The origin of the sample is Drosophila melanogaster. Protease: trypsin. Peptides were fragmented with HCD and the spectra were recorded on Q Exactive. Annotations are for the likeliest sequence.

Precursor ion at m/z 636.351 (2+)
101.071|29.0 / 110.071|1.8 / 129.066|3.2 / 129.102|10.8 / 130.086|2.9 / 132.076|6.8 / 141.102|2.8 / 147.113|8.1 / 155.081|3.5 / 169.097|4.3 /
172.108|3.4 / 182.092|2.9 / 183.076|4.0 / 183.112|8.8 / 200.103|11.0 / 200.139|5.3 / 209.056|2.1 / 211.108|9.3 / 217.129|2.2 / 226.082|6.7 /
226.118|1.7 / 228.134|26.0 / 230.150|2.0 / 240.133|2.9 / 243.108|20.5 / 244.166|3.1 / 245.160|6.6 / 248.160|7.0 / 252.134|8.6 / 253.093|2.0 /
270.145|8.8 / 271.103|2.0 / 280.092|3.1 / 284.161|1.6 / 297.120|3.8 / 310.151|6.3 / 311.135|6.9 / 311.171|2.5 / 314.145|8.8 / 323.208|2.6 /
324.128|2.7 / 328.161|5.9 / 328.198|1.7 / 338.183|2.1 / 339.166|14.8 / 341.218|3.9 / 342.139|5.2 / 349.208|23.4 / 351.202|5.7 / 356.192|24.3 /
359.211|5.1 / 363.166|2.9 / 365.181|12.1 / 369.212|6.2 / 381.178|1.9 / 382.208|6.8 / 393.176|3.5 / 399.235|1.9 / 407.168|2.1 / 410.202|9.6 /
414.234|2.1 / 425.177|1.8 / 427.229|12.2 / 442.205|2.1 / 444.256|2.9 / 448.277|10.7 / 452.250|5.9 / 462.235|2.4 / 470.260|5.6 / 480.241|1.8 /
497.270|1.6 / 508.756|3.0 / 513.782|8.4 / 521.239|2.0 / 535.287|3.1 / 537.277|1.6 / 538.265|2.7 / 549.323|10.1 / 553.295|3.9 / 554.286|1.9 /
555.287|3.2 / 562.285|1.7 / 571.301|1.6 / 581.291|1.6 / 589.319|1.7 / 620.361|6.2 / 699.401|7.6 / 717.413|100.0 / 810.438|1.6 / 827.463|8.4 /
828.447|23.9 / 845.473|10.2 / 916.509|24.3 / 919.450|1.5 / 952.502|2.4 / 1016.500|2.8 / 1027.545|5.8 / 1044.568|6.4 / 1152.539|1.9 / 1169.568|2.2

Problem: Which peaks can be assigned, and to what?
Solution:
Imm-Q: 101.071
y1-H2O: 129.102
y1-NH3: 130.086
int. PA-CO: 141.102
y1: 147.113
int. PA: 169.097
int. QA-CO: 172.108
int. QA: 200.103
a2: 200.139
b2-NH3: 211.108
int. QP: 226.118
b2: 228.134
y2-H2O: 230.150
int. NQ: 243.108
y2: 248.160
int. PAT-H2O: 252.134
int. PAT: 270.145
int. NQA: 314.145
int. QAQ: 328.161
a3: 328.198
b3-H2O: 338.183
b3-NH3: 339.166
y3: 349.208
b3: 356.192
y7++: 359.211
int. PATV: 369.212
a4: 399.235
b4-NH3: 410.202
y8-H2O++: 414.234
b4: 427.229
int. NQAQ: 442.205
y4: 448.277
int. PATVT: 470.260
y10-H2O++: 513.782
b5-H2O: 537.277
b5-NH3: 538.265
y5: 549.323
b5: 555.287
y11-NH3++: 571.301
y6: 620.361
y7-H2O: 699.401
y7: 717.413
y8-H2O: 827.463
y8-NH3: 828.447
y8: 845.473
y9: 916.509
y10-NH3: 1027.545
y10: 1044.568

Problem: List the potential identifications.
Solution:
#1 LNQAQPATVTTK: 0.99

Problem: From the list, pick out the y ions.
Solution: y1, y2, y3, y4, y5, y6, y7, y8, y9 and y10.

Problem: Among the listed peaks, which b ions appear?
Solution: b2, b3, b4 and b5.

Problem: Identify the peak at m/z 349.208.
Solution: The peak at m/z 349.208 is the ion y3, which here means the last 3 residues (TTK), charge 1+.